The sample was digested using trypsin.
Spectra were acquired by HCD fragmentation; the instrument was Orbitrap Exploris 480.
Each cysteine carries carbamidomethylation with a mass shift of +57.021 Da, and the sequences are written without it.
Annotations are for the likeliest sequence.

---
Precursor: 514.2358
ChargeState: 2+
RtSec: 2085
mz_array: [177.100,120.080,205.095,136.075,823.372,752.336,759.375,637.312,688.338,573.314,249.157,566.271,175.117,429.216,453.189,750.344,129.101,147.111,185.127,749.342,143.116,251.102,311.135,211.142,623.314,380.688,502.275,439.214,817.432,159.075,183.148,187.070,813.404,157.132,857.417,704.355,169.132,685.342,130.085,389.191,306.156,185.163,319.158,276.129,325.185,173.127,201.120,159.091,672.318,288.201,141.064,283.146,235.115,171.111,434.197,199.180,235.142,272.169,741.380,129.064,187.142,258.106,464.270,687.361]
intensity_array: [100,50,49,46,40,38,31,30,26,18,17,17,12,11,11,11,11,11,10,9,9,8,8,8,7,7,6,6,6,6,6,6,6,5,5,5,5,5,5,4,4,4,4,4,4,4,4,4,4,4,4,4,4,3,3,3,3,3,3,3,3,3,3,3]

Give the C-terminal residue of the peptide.
Arginine, R.

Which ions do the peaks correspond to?
y1+ +R = 175.12 | y2+ +M = 306.16 | y3+ +M[+15.9949] = 453.19 | y4+ +I = 566.27 | y5+ +A = 637.31 | y5++ = 319.16 | y6+ +D = 752.34 | y7+ +A = 823.37 | b2+ +GF = 205.10 | b3+ +A = 276.13 | y3-CH4SO+ = 389.19 | y4-CH4SO+ = 502.28 | y5-CH4SO+ = 573.31 | y6-CH4SO+ = 688.34 | y7-CH4SO+ = 759.38 | a2+ = 177.10 | internal AI-CO = 157.13 | internal AD-CO = 159.08 | internal AI = 185.13 | internal AD = 187.07 | internal ADA = 258.11 | Imm-F = 120.08

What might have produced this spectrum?
GFADAIM[+15.9949]MR
Probability correct: 0.85
Lower-ranked matches: none of these [0.15]

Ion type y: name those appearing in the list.
y1, y2, y3, y4, y5, y6 and y7.

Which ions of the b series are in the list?
b2 and b3.